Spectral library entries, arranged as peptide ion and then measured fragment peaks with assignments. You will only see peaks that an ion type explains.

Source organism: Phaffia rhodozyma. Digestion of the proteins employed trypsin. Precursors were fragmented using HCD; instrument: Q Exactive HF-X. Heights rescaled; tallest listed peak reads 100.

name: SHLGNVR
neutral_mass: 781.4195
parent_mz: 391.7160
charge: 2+
mz_array: [110.072,175.119,197.103,207.088,225.098,271.140,338.182,348.201,445.251,558.336]
intensity_array: [44,28,23,8,93,6,15,28,55,100]
ann: ["Imm-H","y1+","a2+","b2-H2O+","b2+","internal GNV","b3+","y6++","y4+","y5+"]
Certainty: 95%

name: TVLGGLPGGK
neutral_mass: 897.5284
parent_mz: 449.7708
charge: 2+
mz_array: [129.102,130.086,147.113,173.128,201.123,204.134,228.134,340.197,358.208,528.313,585.335,698.419]
intensity_array: [15,4,7,100,35,4,4,5,67,6,30,42]
ann: ["y1-H2O+","y1-NH3+","y1+","a2+","b2+","y2+","internal LGG","y4-H2O+","y4+","y6+","y7+","y8+"]
Certainty: 99%

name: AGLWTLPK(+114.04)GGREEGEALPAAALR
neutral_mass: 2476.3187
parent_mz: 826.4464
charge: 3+
mz_array: [159.092,175.119,242.150,270.123,288.134,299.687,300.171,357.193,383.207,400.235,401.216,428.229,501.281,511.266,529.275,598.367,614.366,624.351,642.360,711.450,748.894,782.488,820.438,820.776,869.963,909.488,909.979,918.489,966.522,968.553,975.031,1025.555,1118.594,1119.095]
intensity_array: [24,5,5,4,2,1,2,1,4,4,1,5,1,7,5,12,2,7,4,1,6,3,1,2,3,3,4,100,2,2,24,37,8,12]
ann: ["Imm-W","y1+","b3+","internal WT-H2O","internal WT","y6++","internal LW","internal GLW","internal LWT-H2O","a4+","internal LWT","b4+","a5+","b5-H2O+","b5+","y6+","a6+","b6-H2O+","b6+","y7+","y15++","y8+","prec-H2O+++","prec-NH3+++","y16++","y17-H2O++","y17-NH3++","y17++","y18-NH3++","y10+","y18++","y19++","y20++","y20++ iso1"]
Certainty: 99%

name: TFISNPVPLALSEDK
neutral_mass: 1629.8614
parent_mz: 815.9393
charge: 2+
mz_array: [120.081,129.102,147.113,169.133,173.128,184.073,197.128,201.123,202.082,221.128,249.123,262.139,282.181,297.156,311.171,315.166,362.207,395.265,398.201,431.229,436.739,449.239,478.215,478.302,545.271,591.298,591.385,662.336,854.460,872.472,971.544,1068.593,1182.636,1269.668,1382.751]
intensity_array: [13,9,6,9,6,7,6,13,9,66,100,7,9,6,5,9,17,7,4,9,6,6,19,5,7,11,5,11,5,98,7,97,14,31,7]
ann: ["Imm-F","y1-H2O+","y1+","internal PV-CO","internal IS-CO","internal SN-H2O","internal PV","internal IS","internal SN","a2+","b2+","y2+","internal PLA","internal ISN-H2O","internal NPV","internal ISN","b3+","internal PLAL","internal SNPV","b4-H2O+","y8++","b4+","y4+","internal PVPLA","b5-H2O+","y5+","internal PVPLAL","y6+","y8-H2O+","y8+","y9+","y10+","y11+","y12+","y13+"]
Certainty: 99%